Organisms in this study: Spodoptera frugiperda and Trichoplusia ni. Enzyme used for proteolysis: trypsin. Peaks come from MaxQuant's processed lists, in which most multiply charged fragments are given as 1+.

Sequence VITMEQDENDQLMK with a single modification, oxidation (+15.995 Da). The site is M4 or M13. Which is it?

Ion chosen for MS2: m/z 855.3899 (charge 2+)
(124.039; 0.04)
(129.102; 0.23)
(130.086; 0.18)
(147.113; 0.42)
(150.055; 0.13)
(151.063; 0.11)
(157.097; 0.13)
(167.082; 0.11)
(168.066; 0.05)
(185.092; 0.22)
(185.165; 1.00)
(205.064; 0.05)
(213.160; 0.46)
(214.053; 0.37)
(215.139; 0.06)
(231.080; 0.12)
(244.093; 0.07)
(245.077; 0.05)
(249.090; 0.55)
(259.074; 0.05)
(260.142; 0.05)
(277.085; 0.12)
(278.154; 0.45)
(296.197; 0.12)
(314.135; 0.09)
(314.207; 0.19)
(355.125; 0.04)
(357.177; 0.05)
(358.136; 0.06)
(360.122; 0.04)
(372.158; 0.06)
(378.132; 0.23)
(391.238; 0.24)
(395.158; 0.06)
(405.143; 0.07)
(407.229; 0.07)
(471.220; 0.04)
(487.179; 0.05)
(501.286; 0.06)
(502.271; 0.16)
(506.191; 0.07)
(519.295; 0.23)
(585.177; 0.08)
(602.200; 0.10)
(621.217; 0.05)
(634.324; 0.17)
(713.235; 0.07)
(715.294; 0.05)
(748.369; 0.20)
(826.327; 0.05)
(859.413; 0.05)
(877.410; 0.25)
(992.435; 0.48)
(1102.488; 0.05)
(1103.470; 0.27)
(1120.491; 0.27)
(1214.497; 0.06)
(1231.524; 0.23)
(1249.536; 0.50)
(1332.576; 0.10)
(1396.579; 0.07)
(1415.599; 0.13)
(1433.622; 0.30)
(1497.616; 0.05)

The position is M4, as in VITM[Oxidation]EQDENDQLMK. There is a fit between y2 at 278.154, y8 at 992.435 and y10 at 1249.536 and M4, and none between y2 at 278.154, y8 at 992.435 and y10 at 1249.536 and M13.

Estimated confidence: 99%
Ions assigned: 129.102 is y1-H2O, 130.086 is y1-NH3, 147.113 is y1, 185.165 is a2, 213.160 is b2, 215.139 is IT internal, 231.080 is TM[Oxidation]-H2O internal, 244.093 is QD internal, 245.077 is DE internal, 249.090 is TM[Oxidation] internal, 259.074 is M[Oxidation]E-H2O internal, 260.142 is y2-H2O, 277.085 is M[Oxidation]E internal, 278.154 is y2, 296.197 is b3-H2O, 314.207 is b3, 357.177 is DQL internal, 358.136 is NDQ internal, 360.122 is TM[Oxidation]E-H2O internal, 378.132 is TM[Oxidation]E internal, 391.238 is y3, 405.143 is M[Oxidation]EQ internal, 471.220 is NDQL internal, 487.179 is QDEN internal, 501.286 is y4-H2O, 502.271 is y4-NH3, 506.191 is TM[Oxidation]EQ internal, 519.295 is y4, 634.324 is y5, 748.369 is y6, 877.410 is y7, 992.435 is y8, 1102.488 is y9-H2O, 1103.470 is y9-NH3, 1120.491 is y9, 1231.524 is y10-H2O, 1249.536 is y10, 1332.576 is y11-CH4SO, 1396.579 is y11, 1415.599 is b12-NH3, 1433.622 is y12-CH4SO, 1497.616 is y12